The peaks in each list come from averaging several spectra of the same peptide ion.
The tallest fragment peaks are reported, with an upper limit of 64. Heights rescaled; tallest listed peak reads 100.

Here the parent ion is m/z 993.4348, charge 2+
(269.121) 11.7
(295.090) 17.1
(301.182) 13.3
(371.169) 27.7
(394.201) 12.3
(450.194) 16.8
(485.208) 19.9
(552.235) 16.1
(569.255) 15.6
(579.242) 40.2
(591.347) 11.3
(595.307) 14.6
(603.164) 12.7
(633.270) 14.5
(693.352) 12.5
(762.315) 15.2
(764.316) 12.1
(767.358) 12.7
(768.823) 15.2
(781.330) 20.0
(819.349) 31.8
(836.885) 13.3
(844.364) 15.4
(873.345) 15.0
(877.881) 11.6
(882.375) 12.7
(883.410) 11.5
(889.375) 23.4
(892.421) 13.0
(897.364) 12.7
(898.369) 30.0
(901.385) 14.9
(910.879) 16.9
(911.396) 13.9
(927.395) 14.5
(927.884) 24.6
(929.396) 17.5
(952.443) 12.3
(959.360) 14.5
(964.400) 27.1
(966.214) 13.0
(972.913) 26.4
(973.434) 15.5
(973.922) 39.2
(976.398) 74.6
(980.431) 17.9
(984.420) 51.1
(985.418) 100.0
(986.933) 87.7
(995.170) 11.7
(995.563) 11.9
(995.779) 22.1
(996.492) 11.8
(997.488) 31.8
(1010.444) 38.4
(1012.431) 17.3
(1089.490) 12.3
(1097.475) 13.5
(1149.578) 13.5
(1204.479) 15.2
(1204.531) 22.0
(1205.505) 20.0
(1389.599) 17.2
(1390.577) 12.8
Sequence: GAGYTFGQDISEQFNHTN
Certainty: 99%
Mods: none | Chemical formula: C86H120N24O31 | Calculated mass: 1984.8551 Da | Cleavages seen: 11 of 17
Peak labels:
y8: 976.398
precursor-H2O^2: 984.420
b6-H2O: 579.242
b10: 1010.444
y14^2: 819.349
y3: 371.169
b17^2 iso1: 927.884
y7: 889.375
y10: 1204.531
y4: 485.208
y16^2: 929.396
y12: 1389.599
b5: 450.194
y13^2: 768.823
y8-NH3: 959.360
b17^2: 927.395
b11: 1097.475
b9: 897.364
y9: 1089.490
b8-H2O: 764.316

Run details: Species of origin: Zea mays. Dissociation method: CID.